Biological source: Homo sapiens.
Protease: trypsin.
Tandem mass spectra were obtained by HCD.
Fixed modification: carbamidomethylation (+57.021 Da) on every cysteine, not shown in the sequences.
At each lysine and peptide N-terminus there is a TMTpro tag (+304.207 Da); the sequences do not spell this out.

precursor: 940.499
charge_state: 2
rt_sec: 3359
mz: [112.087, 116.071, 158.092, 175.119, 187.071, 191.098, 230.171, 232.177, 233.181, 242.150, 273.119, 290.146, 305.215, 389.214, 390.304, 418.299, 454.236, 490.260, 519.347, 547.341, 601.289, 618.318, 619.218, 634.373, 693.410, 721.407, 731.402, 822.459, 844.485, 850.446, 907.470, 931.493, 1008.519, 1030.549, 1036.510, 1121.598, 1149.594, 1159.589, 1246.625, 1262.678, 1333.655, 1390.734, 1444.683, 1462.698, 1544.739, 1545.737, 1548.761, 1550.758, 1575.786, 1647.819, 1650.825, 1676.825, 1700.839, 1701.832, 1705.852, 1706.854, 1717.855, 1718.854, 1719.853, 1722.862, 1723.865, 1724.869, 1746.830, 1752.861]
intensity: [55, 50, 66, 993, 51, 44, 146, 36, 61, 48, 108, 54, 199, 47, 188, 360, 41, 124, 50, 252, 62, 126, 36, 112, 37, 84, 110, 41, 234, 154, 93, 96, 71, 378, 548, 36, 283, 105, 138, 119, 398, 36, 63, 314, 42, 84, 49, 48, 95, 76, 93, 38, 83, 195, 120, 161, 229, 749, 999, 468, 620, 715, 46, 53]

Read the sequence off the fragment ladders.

For the precursor at m/z 940.499 in charge state 2+, the neutral mass is 1878.983 Da.

y series, read from the C-terminus, starting from water plus a proton (19.018):
y1 175.119: +156.101 = R
y2 290.146: +115.027 = D
y3 389.214: +99.068 = V
y4 490.260: +101.046 = T
y5 618.318: +128.058 = Q
y6 731.402: +113.084 = L/I
y7 844.485: +113.083 = L/I
y? 1030.549: +186.064 = possibly W, or A + D, or E + G
y? 1159.589: +129.040 = E
y? 1246.625: +87.036 = S
y? 1333.655: +87.030 = S
y? 1462.698: +129.043 = E
Mass difference, last y ion to MH+: 417.29 = L/I with the terminal +304.21

For the b series, read from the N-terminus and start from a proton (1.007):
b1 418.299: +417.292 = L/I with the terminal +304.21
b2 547.341: +129.042 = E
b3 634.373: +87.032 = S
b4 721.407: +87.034 = S
b5 850.446: +129.039 = E
b6 907.470: +57.024 = G
b7 1036.510: +129.040 = E
b8 1149.594: +113.084 = L/I
b9 1262.678: +113.084 = L/I
b10 1390.734: +128.056 = Q

Assigned peptide LESSEGEIIQTVDR, theoretical mass 1878.986 Da. The mass differences alone cannot distinguish L from I.

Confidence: 0.99
Interpreted peaks: y1 at 175.12 | b7 at 1036.51 | y12 at 1333.66 | y9 at 1030.55 | b1 at 418.30 | y13 at 1462.70 | b8 at 1149.59 | b2 at 547.34 | y7 at 844.49 | intact tag at 305.22 | a1 at 390.30 | b5 at 850.45 | y11 at 1246.63 | y5 at 618.32 | y4 at 490.26 | b9 at 1262.68 | b3 at 634.37 | y6 at 731.40 | y2-17 at 273.12 | y10 at 1159.59 | parent-18^2+ at 931.49 | b6 at 907.47 | b4 at 721.41 | a7 at 1008.52 | y1-17 at 158.09 | y13-18 at 1444.68 | y5-17 at 601.29 | imm. R-17 at 112.09 | y2 at 290.15 | EG internal at 187.07 | a2 at 519.35 | IQ internal at 242.15 | y3 at 389.21 | a4 at 693.41 | a8 at 1121.60 | b10 at 1390.73